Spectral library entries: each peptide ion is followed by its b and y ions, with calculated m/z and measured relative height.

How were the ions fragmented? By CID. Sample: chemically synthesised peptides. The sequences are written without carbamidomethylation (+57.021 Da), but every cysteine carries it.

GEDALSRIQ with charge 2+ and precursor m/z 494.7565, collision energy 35
147.076 12 y1
187.071 11 b2
260.160 29 y2
302.098 13 b3
365.180 2 b7(2+)
373.135 26 b4
401.725 13 y7(2+)
416.262 32 y3
421.722 5 b8(2+)
466.246 8 y8(2+)
486.219 84 b5
503.294 100 y4
573.251 19 b6
616.378 46 y5
687.415 12 y6
729.353 38 b7
802.442 23 y7
842.437 76 b8

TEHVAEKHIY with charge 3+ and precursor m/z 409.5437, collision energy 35
182.081 21 y1
231.098 15 b2
269.635 2 b5(2+)
280.663 6 y4(2+)
295.165 12 y2
368.156 7 b3
380.703 7 y6(2+)
398.203 4 b7(2+)
430.237 8 y7(2+)
432.224 3 y3
467.225 13 b4
498.767 100 y8(2+)
523.275 36 b9(2+)
538.262 4 b5
560.319 3 y4
563.288 10 y9(2+)
667.305 4 b6
689.362 2 y5
760.399 4 y6
795.400 2 b7
859.467 1 y7

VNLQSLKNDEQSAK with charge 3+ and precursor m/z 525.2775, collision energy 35
214.119 22 b2
305.182 2 y3
327.203 10 b3
339.159 2 y6(2+)
396.180 2 y7(2+)
433.241 5 y4
449.261 2 b8(2+)
455.261 3 b4
460.228 11 y8(2+)
506.775 8 b9(2+)
516.770 10 y9(2+)
560.286 37 y10(2+)
562.283 9 y5
571.296 2 b10(2+)
624.315 51 y11(2+)
655.377 4 b6
677.310 4 y6
678.841 2 b12(2+)
680.857 100 y12(2+)
714.360 2 b13(2+)
737.878 73 y13(2+)
791.353 10 y7

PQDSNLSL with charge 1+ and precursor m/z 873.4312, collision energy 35
341.146 31 b3
428.178 16 b4
533.293 1 y5
542.221 17 b5
648.320 2 y6
655.305 100 b6
742.337 34 b7
776.378 3 y7

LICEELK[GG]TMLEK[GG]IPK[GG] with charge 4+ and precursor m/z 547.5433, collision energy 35
179.608 3 y2(2+)
227.175 5 b2
261.156 6 y1
357.219 4 y4(2+)
358.208 100 y2
387.206 3 b3
421.740 2 y5(2+)
471.293 7 y3
477.266 2 y9(3+)
478.282 5 y6(2+)
500.760 6 b7(2+)
514.961 3 y10(3+)
516.249 2 b4
572.960 6 b12(3+)
594.326 5 y8(2+)
610.655 39 b13(3+)
616.804 8 b9(2+)
643.006 1 b14(3+)
645.291 9 b5
654.333 38 y13(3+)
673.346 10 b10(2+)
692.027 12 y14(3+)
713.430 5 y4
715.395 3 y9(2+)
737.868 9 b11(2+)
758.375 8 b6
771.937 2 y10(2+)
842.473 2 y5
858.937 7 b12(2+)
915.479 8 b13(2+)
1000.513 2 b7

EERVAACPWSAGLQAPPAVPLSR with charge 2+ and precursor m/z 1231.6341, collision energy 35
472.288 14 y4
571.356 5 y5
585.299 2 b5
638.872 2 y13(2+)
642.393 1 y6
656.336 2 b6
739.446 5 y7
816.367 5 b7
836.499 41 y8
907.536 12 y9
913.420 1 b8
975.007 1 y19(2+)
995.994 2 b19(2+)
1035.595 5 y10
1099.499 4 b9
1101.062 1 b21(2+)
1102.591 56 y21(2+)
1148.679 5 y11
1167.113 100 y22(2+)
1186.531 8 b10
1205.700 12 y12
1257.568 5 b11
1276.737 10 y13
1314.590 2 b12
1363.769 6 y14
1427.674 5 b13
1549.849 2 y15
1555.732 10 b14
1626.769 27 b15
1646.901 27 y16
1806.932 9 y17
1877.969 5 y18
1891.912 5 b18
1949.006 6 y19
1990.980 14 b19

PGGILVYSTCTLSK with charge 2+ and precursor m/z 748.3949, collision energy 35
212.103 1 b3
234.145 2 y2
325.187 20 b4
347.229 2 y3
398.697 2 y7(2+)
438.271 30 b5
448.277 3 y4
529.763 1 y9(2+)
537.340 34 b6
608.307 8 y5
642.847 2 y11(2+)
671.358 1 y12(2+)
700.403 18 b7
709.355 14 y6
787.435 4 b8
796.387 34 y7
888.483 2 b9
959.450 100 y8
1048.513 2 b10
1058.519 49 y9
1149.561 3 b11
1171.603 40 y10
1262.645 4 b12
1284.687 2 y11
1341.708 3 y12
1349.677 3 b13
1398.730 2 y13

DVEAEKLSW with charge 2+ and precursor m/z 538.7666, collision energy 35
205.097 50 y1
215.103 41 b2
292.129 31 y2
344.145 22 b3
405.213 10 y3
415.182 18 b4
431.719 32 y7(2+)
436.722 8 b8(2+)
481.253 2 y8(2+)
533.308 12 y4
544.225 4 b5
662.351 30 y5
672.320 8 b6
733.388 60 y6
785.404 33 b7
862.430 100 y7
872.436 75 b8

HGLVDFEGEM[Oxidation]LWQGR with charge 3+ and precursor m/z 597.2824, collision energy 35
175.119 3 y1
232.140 30 y2
261.637 10 b5(2+)
273.643 2 y4(2+)
330.185 7 y5(2+)
335.171 2 b6(2+)
360.199 48 y3
399.693 5 b7(2+)
403.703 21 y6(2+)
407.240 11 b4
428.203 11 b8(2+)
468.224 9 y7(2+)
492.725 8 b9(2+)
496.735 14 y8(2+)
522.267 15 b5
546.278 100 y4
561.256 13 y9(2+)
566.242 71 b10(2+)
622.784 45 b11(2+)
634.790 6 y10(2+)
659.362 39 y5
669.336 19 b6
692.304 4 y11(2+)
715.824 73 b12(2+)
741.838 3 y12(2+)
779.853 31 b13(2+)
798.378 38 b7
806.398 12 y6
808.364 19 b14(2+)
826.891 5 y14(2+)
855.400 10 b8
935.440 2 y7
984.442 9 b9
992.462 5 y8
1121.504 2 y9
1131.478 10 b10
1244.562 11 b11

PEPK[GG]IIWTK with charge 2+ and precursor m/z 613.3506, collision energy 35
227.103 7 b2
248.160 2 y2
434.240 6 y3
500.303 100 y7(2+)
540.298 1 b8(2+)
547.324 4 y4
566.293 4 b4
660.408 2 y5
679.377 2 b5
792.461 5 b6
978.541 3 b7
999.599 25 y7
1079.588 2 b8

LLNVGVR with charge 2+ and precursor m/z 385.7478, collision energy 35
175.119 2 y1
227.175 34 b2
272.664 2 y5(2+)
274.187 2 y2
329.206 1 y6(2+)
331.209 23 y3
341.218 9 b3
430.277 11 y4
440.287 10 b4
544.320 100 y5
596.377 1 b6
657.404 5 y6

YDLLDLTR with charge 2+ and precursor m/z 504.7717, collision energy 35
175.119 6 y1
276.167 12 y2
279.098 47 b2
365.727 6 y6(2+)
389.251 52 y3
392.182 50 b3
617.362 69 y5
620.293 10 b5
730.446 100 y6
733.377 6 b6
834.424 2 b7
845.473 11 y7

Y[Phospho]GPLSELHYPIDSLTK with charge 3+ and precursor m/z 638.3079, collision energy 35
301.058 3 b2
387.224 5 y7(2+)
398.111 9 b3
448.277 4 y4
468.755 2 y8(2+)
489.210 1 b8(2+)
511.195 11 b4
537.285 14 y9(2+)
563.304 4 y5
570.742 7 b9(2+)
593.827 23 y10(2+)
598.227 2 b5
619.268 6 b10(2+)
658.348 19 y11(2+)
675.810 2 b11(2+)
676.388 4 y6
701.864 100 y12(2+)
727.270 2 b6
733.324 2 b12(2+)
758.406 12 y13(2+)
773.440 17 y7
776.840 1 b13(2+)
806.933 39 y14(2+)
835.443 11 y15(2+)
840.354 4 b7
936.504 4 y8
977.413 2 b8
1140.476 3 b9